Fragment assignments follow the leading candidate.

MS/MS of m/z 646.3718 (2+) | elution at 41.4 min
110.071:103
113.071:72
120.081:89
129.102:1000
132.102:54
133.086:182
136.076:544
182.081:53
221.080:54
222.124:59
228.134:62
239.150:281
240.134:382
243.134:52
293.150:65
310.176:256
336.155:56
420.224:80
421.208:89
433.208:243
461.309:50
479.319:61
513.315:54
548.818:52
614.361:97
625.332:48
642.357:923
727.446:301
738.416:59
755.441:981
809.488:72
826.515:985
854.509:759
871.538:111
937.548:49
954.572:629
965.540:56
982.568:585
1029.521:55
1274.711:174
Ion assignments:
m/z 182.081: y1
m/z 310.176: y2
m/z 513.315: b5
m/z 642.357: b6
m/z 755.441: b7
m/z 854.509: b8
m/z 982.568: b9
m/z 293.150: y2-NH3
m/z 420.224: y3-H2O
m/z 421.208: y3-NH3
m/z 239.150: b2-NH3
m/z 625.332: b6-NH3
m/z 738.416: b7-NH3
m/z 965.540: b9-NH3
m/z 614.361: a6
m/z 727.446: a7
m/z 826.515: a8
m/z 954.572: a9
m/z 228.134: int VQ
m/z 243.134: int EL
m/z 136.076: imm. Y
Interpretation: RVIGSELVQKY
Chance of being right: 0.99
Other possibilities: none found
Elemental formula: C58H98N16O17 | Calculated mass: 1290.7296 Da | Mass error: -0.4 ppm | Matched intensity: 70% | Cleavages seen: 6 of 10 | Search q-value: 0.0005 | Source protein: 26S proteasome regulatory subunit 7 (PSMC2, P35998) | Location: 239-249 | Organism: Homo sapiens | Neutral mass: 1290.729 Da | Order not fixed by the main ion series: R1-S5

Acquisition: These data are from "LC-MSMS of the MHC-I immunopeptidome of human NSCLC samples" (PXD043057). The sample originates from Homo sapiens. Experimental condition: material: lung tumor tissue; clinical group: non-small cell lung carcinoma; extract: MHC class I immunoprecipitation (W6/32), eluted peptides. Take into account that no protease digestion was applied to these peptides. MS/MS acquired on orbitrap.